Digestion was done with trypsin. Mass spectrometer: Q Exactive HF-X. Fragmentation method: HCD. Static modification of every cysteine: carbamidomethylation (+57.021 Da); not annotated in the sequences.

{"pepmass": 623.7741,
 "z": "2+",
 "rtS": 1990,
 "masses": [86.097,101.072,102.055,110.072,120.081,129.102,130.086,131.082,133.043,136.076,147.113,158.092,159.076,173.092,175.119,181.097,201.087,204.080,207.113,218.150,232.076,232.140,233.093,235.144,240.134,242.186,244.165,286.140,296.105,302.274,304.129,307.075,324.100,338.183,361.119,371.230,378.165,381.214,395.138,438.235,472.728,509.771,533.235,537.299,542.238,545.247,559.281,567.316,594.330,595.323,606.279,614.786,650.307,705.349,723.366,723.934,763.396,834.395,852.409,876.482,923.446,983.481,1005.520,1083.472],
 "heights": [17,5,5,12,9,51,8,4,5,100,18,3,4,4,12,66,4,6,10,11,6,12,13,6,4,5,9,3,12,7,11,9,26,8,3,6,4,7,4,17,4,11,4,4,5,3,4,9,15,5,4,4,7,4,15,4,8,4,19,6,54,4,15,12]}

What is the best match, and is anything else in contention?
YCAEEGVGYAK (confident, 99%)

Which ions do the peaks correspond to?
147.11 y(1); 218.15 y(2); 381.21 y(3); 438.24 y(4); 537.30 y(5); 594.33 y(6); 723.37 y(7); 852.41 y(8); 923.45 y(9); 1083.47 y(10); 542.24 y(10)^2; 324.10 b(2); 395.14 b(3); 129.10 y(1)-H2O; 130.09 y(1)-NH3; 705.35 y(7)-H2O; 834.40 y(8)-H2O; 533.24 y(10)-H2O^2; 296.11 a(2); 173.09 int(AE-CO); 201.09 int(AE); 204.08 int(CA-CO); 232.08 int(CA); 286.14 int(EGV); 361.12 int(CAE); 102.06 immonium E; 133.04 immonium C(cam); 136.08 immonium Y

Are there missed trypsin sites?
No missed cleavages.

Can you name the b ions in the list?
b2 and b3.

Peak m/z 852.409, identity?
m/z 852.409 is identified as y(8), representing the last 8 residues (EEGVGYAK), charge 1+.

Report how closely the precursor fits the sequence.
Against the calculated m/z of 623.7741, the error is 0.0 ppm.